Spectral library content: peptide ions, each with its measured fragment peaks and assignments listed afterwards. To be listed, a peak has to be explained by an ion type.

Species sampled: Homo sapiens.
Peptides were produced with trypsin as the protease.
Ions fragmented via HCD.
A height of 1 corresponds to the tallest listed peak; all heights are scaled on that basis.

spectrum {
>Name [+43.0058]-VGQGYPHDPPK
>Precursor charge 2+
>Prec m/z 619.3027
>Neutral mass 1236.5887
ProductMz|Height|Ion
110.072|0.01|immonium H
115.087|0.18|a1+
129.103|0.04|y1-H2O+
130.087|0.02|y1-NH3+
136.076|0.02|immonium Y
143.082|0.15|b1+
147.113|0.05|y1+
186.088|0.06|internal GQ
195.113|0.02|internal PP
200.104|0.04|b2+
207.125|0.01|internal PH-CO
226.155|0.03|y2-H2O+
235.119|0.07|internal PH
243.109|0.07|internal GQG
244.166|0.19|y2+
253.094|0.02|internal HD
311.136|0.02|b3-NH3+
323.209|0.05|y3-H2O+
328.162|0.03|b3+
341.219|1.00|y3+
350.146|0.23|internal PHD
368.157|0.04|b4-NH3+
385.183|0.13|b4+
406.173|0.02|internal GQGY
456.247|0.03|y4+
513.210|0.02|internal YPHD
520.256|0.01|a5+
548.252|0.02|b5+
593.306|0.03|y5+
672.348|0.02|y6-H2O+
690.358|0.29|y6+
782.362|0.01|b7+
853.421|0.03|y7+
880.362|0.03|b8-NH3+
897.386|0.09|b8+
910.443|0.16|y8+
994.436|0.01|b9+
1021.478|0.01|y9-NH3+
1078.503|0.02|y10-NH3+
1095.522|0.11|y10+
}
Estimated probability: 99%

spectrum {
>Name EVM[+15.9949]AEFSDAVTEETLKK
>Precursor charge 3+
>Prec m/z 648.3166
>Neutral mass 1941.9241
ProductMz|Height|Ion
120.081|0.42|immonium F
129.103|0.32|y1-H2O+
130.087|0.12|y1-NH3+
147.113|0.25|y1+
173.092|0.08|internal AE-CO
191.085|0.10|internal M[+15.9949]A-CO
201.087|0.12|internal AE
201.124|0.53|a2+
203.067|0.03|internal SD
207.113|0.06|internal FS-CO
211.108|0.08|b2-H2O+
219.080|0.19|internal M[+15.9949]A
229.118|0.13|b2+
231.096|0.08|internal TE
235.109|0.03|internal FS
274.104|0.06|internal SDA
275.207|0.15|y2+
348.121|0.11|internal M[+15.9949]AE
348.161|0.06|a3+
350.134|0.07|internal FSD
358.143|1.00|b3-H2O+
360.144|0.09|internal TEE
421.170|0.06|internal FSDA
429.179|0.18|b4-H2O+
489.342|0.10|y4+
558.221|0.10|b5-H2O+
618.379|0.11|y5+
747.425|0.15|y6+
848.473|0.70|y7+
947.544|0.19|y8+
1018.588|0.14|y9+
1133.613|0.12|y10+
1220.627|0.16|y11+
1367.713|0.09|y12+
}
Estimated probability: 99%